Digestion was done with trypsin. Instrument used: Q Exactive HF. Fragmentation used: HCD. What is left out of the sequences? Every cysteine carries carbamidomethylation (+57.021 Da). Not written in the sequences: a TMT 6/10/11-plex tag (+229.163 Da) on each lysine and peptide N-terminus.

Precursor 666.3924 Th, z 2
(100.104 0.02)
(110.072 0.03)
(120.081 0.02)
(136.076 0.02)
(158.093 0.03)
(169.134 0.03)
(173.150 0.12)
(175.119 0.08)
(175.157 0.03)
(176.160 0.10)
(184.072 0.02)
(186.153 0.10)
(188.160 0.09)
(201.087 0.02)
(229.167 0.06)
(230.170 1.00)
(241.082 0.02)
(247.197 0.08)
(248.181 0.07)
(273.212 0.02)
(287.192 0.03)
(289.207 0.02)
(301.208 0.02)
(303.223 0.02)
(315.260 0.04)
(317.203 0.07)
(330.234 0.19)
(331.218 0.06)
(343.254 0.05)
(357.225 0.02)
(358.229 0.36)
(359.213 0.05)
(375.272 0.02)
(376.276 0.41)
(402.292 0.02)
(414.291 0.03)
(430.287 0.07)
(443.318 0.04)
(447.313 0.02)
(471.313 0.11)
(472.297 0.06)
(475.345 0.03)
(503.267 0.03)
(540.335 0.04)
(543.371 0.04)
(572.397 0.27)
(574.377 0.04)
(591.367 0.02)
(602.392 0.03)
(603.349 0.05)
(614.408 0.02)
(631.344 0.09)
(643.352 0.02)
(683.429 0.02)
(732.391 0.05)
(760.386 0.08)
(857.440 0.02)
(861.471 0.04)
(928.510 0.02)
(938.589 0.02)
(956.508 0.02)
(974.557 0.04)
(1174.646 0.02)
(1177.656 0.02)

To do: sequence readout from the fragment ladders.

The neutral mass of the precursor (m/z 666.3924, 2+) is 1330.770 Da.

y ladder from the C-terminus, baseline water + proton = 19.018:
y1 376.276: +357.258 = K(+229.16)
y2 475.345: +99.069 = V
y3 572.397: +97.052 = P
y5 861.471: +289.074 = possibly C(+57.02) + E (order not shown)
y6 974.557: +113.086 = L/I
From the last y ion up to MH+: 357.22 = Q with the terminal +229.16

b series, reading in from the N-terminus, initial value a proton (1.007):
b1 358.229: +357.222 = Q with the terminal +229.16
b2 471.313: +113.084 = L/I
b3 631.344: +160.031 = C(+57.02)
b4 760.386: +129.042 = E
b5 857.440: +97.054 = P
b6 956.508: +99.068 = V
Final b -> MH+ less water: 357.26 = K(+229.16)

The assignment is QLCEPVK, and calculation gives its mass as 1330.768 Da. The masses do not tell L from I, so that choice is not read from the ladders.

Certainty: confident
Ion assignments: 230.17 -> cleaved tag, 376.28 -> y1, 358.23 -> b1, 572.40 -> y3, 330.23 -> a1, 471.31 -> b2, 631.34 -> b3, 760.39 -> b4, 603.35 -> a3, 732.39 -> a4, 974.56 -> y6, 443.32 -> a2, 861.47 -> y5, 475.35 -> y2, 683.43 -> y4-H2O, 857.44 -> b5, 928.51 -> a6, 956.51 -> b6